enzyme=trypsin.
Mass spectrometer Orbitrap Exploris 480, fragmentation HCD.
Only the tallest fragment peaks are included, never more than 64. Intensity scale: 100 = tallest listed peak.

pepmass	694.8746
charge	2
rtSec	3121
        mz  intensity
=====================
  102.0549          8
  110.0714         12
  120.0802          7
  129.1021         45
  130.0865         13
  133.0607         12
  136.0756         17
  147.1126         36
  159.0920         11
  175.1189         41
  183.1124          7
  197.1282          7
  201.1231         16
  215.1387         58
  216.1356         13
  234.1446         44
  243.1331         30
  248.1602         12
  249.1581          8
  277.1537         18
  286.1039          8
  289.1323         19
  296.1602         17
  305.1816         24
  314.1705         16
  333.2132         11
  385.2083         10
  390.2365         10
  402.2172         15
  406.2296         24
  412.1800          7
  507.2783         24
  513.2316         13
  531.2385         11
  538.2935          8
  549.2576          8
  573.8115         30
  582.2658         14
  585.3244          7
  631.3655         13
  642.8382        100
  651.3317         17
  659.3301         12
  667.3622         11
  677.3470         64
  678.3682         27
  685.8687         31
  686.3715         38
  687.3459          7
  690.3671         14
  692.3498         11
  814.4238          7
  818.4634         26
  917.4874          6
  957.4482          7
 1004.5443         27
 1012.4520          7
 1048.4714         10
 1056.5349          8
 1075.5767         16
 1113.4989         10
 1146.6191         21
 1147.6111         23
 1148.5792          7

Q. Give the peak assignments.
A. a1+ at 102.05, y1-H2O+ at 129.10, y1-NH3+ at 130.09, y1+ at 147.11, imm W at 159.09, a2+ at 215.14, y2-H2O+ at 216.14, y2+ at 234.14, b2+ at 243.13, b3-H2O+ at 296.16, b3+ at 314.17, y3+ at 333.21, b4+ at 385.21, y9++ at 538.29, y10++ at 573.81, parent-H2O++ at 685.87, parent-H2O++ isotope at 686.37, y6+ at 690.37, y7+ at 818.46, y8+ at 1004.54, b9+ at 1056.53, y9+ at 1075.58, y10+ at 1146.62

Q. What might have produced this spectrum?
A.
- EIAAWKEEVVSK [99%]

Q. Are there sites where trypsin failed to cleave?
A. 1 altogether: after K6.

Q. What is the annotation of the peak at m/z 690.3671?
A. The peak at m/z 690.3671 is assigned to y6+, which represents the last 6 residues (EEVVSK), charge 1+.

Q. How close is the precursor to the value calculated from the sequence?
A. Error in ppm: -0.1 (calculated m/z 694.8746).